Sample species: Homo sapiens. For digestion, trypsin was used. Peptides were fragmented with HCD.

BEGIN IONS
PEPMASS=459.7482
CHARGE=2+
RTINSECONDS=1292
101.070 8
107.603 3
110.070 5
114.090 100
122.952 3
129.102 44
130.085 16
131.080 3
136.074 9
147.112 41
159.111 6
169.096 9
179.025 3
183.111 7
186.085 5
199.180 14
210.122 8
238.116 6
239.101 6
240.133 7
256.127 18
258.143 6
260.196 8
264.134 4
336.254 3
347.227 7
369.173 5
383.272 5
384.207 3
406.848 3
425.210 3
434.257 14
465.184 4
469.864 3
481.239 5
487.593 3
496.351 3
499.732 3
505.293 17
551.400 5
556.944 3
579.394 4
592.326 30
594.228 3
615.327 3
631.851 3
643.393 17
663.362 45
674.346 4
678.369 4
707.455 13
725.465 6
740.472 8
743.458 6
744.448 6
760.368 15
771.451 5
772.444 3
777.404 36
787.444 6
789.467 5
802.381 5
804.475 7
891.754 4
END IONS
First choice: [Acetyl]-VNASASSLK, secure, 99%
Monoisotopic mass: 917.4818 Da; Bond coverage: 8 of 8; Measured neutral mass: 917.482 Da
Peak labels:
- 114.090: a1
- 129.102: y1-H2O
- 130.085: y1-NH3
- 147.112: y1
- 186.085: NA internal
- 238.116: b2-H2O
- 239.101: b2-NH3
- 256.127: b2
- 260.196: y2
- 347.227: y3
- 434.257: y4
- 505.293: y5
- 592.326: y6
- 663.362: y7
- 760.368: y8-NH3
- 777.404: y8